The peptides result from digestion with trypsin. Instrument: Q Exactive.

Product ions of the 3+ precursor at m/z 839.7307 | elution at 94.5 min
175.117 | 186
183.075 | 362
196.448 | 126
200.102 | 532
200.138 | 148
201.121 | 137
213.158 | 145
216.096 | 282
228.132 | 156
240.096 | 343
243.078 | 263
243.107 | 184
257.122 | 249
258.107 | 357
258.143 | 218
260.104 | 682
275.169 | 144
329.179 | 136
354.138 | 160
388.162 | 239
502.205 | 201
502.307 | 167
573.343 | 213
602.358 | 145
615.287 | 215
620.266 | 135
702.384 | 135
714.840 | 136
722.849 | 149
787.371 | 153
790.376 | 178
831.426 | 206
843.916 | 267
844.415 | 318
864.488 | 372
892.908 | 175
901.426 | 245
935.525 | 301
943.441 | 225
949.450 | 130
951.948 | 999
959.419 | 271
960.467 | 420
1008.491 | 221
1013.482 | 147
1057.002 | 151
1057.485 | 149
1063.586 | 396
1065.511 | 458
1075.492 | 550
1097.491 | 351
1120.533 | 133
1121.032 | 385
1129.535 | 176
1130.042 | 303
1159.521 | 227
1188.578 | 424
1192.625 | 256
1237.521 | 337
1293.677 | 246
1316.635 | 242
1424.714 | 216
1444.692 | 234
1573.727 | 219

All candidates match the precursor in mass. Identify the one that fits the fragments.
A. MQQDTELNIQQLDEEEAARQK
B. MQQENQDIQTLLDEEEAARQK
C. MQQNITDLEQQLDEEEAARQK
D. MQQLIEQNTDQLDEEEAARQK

C - MQQNITDLEQQLDEEEAARQK.

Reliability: 99%
Fragment assignments: y(2)+ +QK (275.169) | y(4)+ +AR (502.307) | y(5)+ +A (573.343) | y(6)+ +E (702.384) | y(7)+ +E (831.426) | y(8)+ +E (960.467) | y(9)+ +D (1075.492) | y(10)+ +L (1188.578) | y(11)+ +Q (1316.635) | y(12)+ +Q (1444.692) | y(12)++ (722.849) | y(13)+ +E (1573.727) | y(13)++ (787.371) | y(14)++ +L (843.916) | y(15)++ +D (901.426) | y(16)++ +T (951.948) | y(17)++ +I (1008.491) | y(18)++ +N (1065.511) | y(19)++ +Q (1129.535) | b(2)+ +MQ (260.104) | b(3)+ +Q (388.162) | b(4)+ +N (502.205) | b(5)+ +I (615.287) | y(2)-NH3+ (258.143) | y(8)-NH3+ (943.441) | y(9)-H2O+ (1057.485) | y(15)-NH3++ (892.908) | y(18)-NH3++ (1057.002) | y(19)-H2O++ (1120.533) | y(19)-NH3++ (1121.032) | b(2)-NH3+ (243.078) | internal-NI-CO (200.138) | internal-NI (228.132) | internal-EQ-H2O (240.096) | internal-QN (243.107) | internal-QQ (257.122) | internal-EQ (258.107) | internal-NIT (329.179) | y(14)++ 13C (844.415) | y(19)++ 13C (1130.042)